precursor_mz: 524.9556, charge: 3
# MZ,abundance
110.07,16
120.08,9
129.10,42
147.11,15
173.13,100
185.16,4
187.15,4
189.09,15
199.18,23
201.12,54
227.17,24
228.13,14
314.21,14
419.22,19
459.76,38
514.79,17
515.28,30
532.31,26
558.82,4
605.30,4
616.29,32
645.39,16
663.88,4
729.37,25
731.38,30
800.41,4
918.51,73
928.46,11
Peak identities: 147.11 is y1+, 419.22 is y4+, 532.31 is y5+, 645.39 is y6+, 616.29 is b5+, 729.37 is b6+, 800.41 is b7+, 928.46 is b8+, 129.10 is y1-H2O+, 515.28 is y5-NH3+
Best candidate: RMQEALAQLLGQSK
Assignment confidence: 99%
Modifications: none
Chemical formula: C66H117N21O21S
Precursor mass error: -0.2 ppm
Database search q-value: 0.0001
From protein: Dienelactone hydrolase family protein (PP_4178, Q88FC0)
Location: 96-109
Measured neutral mass: 1571.845 Da
Stretches of unproven order: R1-A5, G11-S13

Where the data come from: The sample was sourced from Pseudomonas putida KT2440. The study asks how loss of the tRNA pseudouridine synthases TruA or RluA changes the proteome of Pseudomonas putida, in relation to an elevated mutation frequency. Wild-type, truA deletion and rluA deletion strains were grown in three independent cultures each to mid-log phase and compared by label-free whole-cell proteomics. Sample conditions: strain: PaW85 (KT2440 isogenic); material: whole cells; genotype: truA deletion; medium: M9 glucose + casamino acids; time: mid-log phase. The peptides result from digestion with trypsin. Acquisition instrument: LTQ Orbitrap XL.